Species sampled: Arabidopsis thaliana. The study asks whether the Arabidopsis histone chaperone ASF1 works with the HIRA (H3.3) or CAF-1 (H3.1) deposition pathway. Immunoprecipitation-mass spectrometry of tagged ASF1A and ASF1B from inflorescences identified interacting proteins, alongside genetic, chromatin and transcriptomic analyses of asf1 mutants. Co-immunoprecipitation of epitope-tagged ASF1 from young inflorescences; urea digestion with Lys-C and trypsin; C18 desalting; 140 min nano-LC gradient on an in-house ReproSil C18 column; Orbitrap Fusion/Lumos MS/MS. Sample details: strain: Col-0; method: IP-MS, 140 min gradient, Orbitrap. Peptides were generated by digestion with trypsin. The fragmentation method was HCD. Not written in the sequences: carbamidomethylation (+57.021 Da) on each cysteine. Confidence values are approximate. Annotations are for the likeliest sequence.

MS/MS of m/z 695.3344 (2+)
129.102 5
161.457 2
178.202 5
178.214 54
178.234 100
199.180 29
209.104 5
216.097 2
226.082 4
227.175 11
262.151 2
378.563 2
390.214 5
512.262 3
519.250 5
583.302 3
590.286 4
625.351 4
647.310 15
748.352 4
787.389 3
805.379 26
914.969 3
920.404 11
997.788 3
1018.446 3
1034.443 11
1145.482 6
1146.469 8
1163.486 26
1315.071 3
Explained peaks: 199.180 = a2 | 805.379 = y8 | 1163.486 = y11 | 647.310 = y6 | 920.404 = y9 | 1034.443 = y10 | 227.175 = b2 | 1146.469 = y11-NH3 | 1145.482 = y11-H2O | 390.214 = y3 | 519.250 = y4 | 748.352 = y7 | 590.286 = y5 | 216.097 = internal-QS | 262.151 = y2
Sequences that fit:
* LIENDGTGAEQSR (0.99)
Modifications: none; Formula: C55H92N18O24; Calculated monoisotopic mass: 1388.6532 Da; Precursor error: +0.8 ppm; Bond coverage: 10 of 12; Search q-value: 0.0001; Precursor neutral mass: 1388.654 Da